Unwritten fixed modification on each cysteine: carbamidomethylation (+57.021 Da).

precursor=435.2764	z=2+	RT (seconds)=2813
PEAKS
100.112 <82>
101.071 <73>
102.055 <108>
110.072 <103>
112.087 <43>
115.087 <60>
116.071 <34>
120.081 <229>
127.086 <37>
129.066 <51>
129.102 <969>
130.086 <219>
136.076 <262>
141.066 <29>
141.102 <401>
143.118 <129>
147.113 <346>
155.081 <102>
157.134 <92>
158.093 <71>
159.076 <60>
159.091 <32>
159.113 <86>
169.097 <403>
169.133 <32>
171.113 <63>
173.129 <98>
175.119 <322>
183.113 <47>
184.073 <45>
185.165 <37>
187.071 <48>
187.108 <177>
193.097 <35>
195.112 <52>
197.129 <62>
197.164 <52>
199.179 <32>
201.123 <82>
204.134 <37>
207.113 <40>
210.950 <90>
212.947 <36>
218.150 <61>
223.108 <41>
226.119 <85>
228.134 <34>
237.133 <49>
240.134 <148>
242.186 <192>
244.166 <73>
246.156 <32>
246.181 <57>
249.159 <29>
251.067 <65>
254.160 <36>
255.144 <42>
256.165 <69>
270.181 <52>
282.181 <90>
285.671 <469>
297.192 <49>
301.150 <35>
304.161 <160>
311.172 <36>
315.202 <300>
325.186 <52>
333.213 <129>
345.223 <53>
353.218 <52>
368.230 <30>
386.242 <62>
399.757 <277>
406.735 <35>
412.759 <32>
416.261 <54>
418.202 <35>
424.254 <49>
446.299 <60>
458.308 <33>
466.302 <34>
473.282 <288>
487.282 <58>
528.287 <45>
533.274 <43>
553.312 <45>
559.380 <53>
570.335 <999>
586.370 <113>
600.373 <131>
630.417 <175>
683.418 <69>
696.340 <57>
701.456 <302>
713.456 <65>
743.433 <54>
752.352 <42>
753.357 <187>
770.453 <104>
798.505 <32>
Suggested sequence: APAAIISVK, probability 0.99
Elemental formula: C40H72N10O11
Theoretical neutral mass: 868.5382 Da
Precursor mass error: +0.1 ppm
Matched intensity: 36%
Bond coverage: 8 of 8
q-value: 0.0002
Source protein: phosphopyruvate hydratase (D9Q98_009541, A0A9D4TFD6)
Protein's organism: Chlorella vulgaris
Precursor neutral mass: 868.538 Da
Order taken from the database: none
Labelled peaks:
147.113: y1+ +K
246.181: y2+ +V
333.213: y3+ +S
446.299: y4+ +I
559.380: y5+ +I
630.417: y6+ +A
701.456: y7+ +A
798.505: y8+ +P
399.757: y8++
169.097: b2+ +AP
240.134: b3+ +A
311.172: b4+ +A
424.254: b5+ +I
129.102: y1-H2O+
130.086: y1-NH3+
315.202: y3-H2O+
141.102: a2+
256.165: int AAI
353.218: int PAAI
466.302: int PAAII

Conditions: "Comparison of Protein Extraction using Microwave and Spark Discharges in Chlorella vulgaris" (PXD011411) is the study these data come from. This sample is of Chlorella vulgaris origin. Conditions of this sample: material: whole cells; treatment: spark discharge; extract: pellet; time: directly processed. Enzymatic digestion was performed using trypsin. These are HCD spectra acquired on Q Exactive.